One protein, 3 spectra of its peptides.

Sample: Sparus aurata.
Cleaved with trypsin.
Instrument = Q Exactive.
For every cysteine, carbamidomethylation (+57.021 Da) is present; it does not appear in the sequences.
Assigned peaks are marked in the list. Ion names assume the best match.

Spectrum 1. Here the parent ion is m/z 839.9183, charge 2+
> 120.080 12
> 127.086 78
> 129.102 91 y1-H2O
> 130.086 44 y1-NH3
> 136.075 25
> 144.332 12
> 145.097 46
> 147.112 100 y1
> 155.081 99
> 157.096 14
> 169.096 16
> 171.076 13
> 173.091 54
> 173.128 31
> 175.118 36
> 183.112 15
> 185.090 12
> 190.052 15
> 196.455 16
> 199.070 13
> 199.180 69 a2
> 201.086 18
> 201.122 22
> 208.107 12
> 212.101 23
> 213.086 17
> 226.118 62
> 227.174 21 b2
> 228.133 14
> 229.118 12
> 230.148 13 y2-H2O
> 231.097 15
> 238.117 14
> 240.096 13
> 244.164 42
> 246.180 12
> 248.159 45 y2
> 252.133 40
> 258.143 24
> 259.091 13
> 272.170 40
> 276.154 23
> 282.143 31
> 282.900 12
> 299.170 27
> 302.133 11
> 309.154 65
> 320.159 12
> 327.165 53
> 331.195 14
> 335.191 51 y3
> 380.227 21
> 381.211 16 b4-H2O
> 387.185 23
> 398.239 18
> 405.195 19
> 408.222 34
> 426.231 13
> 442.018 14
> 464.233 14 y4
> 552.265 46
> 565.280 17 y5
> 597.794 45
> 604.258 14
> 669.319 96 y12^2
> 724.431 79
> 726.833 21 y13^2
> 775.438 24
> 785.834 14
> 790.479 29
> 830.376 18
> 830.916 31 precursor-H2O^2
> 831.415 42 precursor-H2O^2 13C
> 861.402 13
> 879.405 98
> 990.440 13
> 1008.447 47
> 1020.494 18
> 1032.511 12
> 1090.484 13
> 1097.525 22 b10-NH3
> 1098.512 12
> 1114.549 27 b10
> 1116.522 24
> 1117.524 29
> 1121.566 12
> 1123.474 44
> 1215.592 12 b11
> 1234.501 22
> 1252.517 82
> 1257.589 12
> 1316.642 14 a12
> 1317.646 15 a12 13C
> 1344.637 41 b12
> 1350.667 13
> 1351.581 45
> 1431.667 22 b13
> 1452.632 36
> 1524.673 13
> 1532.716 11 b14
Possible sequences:
1. LIDGLREGMETESTK (99%)
Apparently also in the isolation window: GPATVEDEPTEFEEK [z=2] - b2 155.081, b3 226.118, y2 276.154, b4 327.165, y3 405.195, b5 426.231, y4 552.265, y7 879.405, y8 1008.447, y9 1123.474, y10 1252.517, y11 1351.581, y12 1452.632

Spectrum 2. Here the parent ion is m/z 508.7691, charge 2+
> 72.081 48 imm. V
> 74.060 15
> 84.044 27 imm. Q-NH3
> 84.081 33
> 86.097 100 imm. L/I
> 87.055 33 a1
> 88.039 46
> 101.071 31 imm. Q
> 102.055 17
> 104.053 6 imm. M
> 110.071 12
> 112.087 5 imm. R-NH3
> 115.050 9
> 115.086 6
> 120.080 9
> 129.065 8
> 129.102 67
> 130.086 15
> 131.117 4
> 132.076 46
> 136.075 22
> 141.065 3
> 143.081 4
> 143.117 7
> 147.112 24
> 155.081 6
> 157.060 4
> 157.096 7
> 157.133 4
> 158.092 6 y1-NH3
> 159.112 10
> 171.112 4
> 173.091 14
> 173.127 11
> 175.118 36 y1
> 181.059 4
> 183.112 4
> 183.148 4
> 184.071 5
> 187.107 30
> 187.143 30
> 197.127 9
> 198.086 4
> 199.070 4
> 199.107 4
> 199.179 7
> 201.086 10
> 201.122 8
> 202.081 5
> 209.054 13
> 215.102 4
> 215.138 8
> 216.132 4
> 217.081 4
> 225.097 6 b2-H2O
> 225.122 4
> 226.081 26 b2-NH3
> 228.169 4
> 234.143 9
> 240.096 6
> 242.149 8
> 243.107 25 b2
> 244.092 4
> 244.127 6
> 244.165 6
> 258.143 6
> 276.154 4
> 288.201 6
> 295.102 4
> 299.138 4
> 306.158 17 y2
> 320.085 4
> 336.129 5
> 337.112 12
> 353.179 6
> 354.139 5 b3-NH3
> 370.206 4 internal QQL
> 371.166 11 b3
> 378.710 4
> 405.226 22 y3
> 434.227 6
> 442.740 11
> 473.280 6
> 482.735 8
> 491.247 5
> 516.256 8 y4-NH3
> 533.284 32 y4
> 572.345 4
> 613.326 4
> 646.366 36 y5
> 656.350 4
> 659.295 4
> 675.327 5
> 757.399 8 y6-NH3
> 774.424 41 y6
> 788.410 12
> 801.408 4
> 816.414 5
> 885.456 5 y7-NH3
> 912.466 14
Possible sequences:
1. NQQLQVMR (99%)

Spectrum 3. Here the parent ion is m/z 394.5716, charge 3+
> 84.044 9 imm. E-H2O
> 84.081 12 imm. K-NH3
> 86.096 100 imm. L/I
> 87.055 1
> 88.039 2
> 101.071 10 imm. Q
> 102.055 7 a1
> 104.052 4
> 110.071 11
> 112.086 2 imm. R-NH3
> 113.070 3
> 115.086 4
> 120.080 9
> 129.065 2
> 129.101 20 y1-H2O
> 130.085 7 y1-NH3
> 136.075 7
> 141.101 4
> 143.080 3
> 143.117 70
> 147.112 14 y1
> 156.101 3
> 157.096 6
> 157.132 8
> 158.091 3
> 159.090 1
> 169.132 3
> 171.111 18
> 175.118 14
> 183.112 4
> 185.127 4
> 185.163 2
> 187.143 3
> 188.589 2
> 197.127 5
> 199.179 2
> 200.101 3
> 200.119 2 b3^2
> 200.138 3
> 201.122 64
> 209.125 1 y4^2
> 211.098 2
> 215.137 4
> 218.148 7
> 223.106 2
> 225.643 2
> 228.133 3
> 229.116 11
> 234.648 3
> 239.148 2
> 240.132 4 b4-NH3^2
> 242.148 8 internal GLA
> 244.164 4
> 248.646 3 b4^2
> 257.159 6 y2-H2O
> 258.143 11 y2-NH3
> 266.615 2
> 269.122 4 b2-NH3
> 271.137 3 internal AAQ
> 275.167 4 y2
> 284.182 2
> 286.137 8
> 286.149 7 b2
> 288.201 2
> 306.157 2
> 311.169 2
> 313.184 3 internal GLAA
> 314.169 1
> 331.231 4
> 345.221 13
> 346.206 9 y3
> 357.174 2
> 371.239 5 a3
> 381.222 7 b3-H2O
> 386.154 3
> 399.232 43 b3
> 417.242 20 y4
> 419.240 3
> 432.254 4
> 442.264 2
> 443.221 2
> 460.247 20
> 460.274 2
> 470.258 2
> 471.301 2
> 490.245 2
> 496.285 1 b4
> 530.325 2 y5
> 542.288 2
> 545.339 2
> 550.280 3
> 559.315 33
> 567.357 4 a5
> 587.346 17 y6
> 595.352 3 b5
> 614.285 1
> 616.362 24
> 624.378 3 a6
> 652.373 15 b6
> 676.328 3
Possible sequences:
1. ERLPVGLAAQK (99%)

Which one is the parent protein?
Envoplakin-like (LOC115575925, A0A671U1Y1).